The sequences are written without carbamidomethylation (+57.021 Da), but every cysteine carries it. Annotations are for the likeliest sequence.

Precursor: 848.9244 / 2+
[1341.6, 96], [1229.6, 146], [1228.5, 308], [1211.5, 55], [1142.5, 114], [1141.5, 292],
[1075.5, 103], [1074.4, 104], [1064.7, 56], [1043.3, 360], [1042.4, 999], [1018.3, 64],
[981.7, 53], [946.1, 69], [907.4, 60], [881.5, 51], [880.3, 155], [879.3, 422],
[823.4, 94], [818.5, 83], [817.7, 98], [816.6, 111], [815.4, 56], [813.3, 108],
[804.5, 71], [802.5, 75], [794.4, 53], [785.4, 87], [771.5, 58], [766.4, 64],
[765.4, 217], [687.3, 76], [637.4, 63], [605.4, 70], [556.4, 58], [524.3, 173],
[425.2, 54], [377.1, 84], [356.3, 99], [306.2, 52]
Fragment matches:
m/z 306.2: y2 +MR
m/z 377.1: y3 +A
m/z 605.4: y5 +DL
m/z 765.4: y6 +C
m/z 879.3: y7 +N
m/z 1042.4: y8 +Y
m/z 1141.5: y9 +V
m/z 1228.5: y10 +S
m/z 1341.6: y11 +L
m/z 356.3: b3 +LLE
m/z 556.4: b5 +LS
m/z 818.5: b7 +VY
m/z 1211.5: y10-NH3
m/z 637.4: b6-H2O
m/z 1074.4: b9-H2O
m/z 766.4: y6 iso1
m/z 880.3: y7 iso1
m/z 1043.3: y8 iso1
m/z 1142.5: y9 iso1
m/z 1229.6: y10 iso1
Rank 1: LLELSVYNCDLAMR (0.99)
Elemental formula: C73H121N19O23S2; Observed mass: 1695.834 Da

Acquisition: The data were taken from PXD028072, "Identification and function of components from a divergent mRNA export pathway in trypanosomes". In terms of species, the sample is from Trypanosoma cruzi Dm28c. Experimental condition: strain: Dm28c; genotype: wild type. The enzyme used for digestion was trypsin. Spectrometer: LTQ Orbitrap XL ETD. Low-resolution MS/MS; allow 0.5 m/z on fragment masses.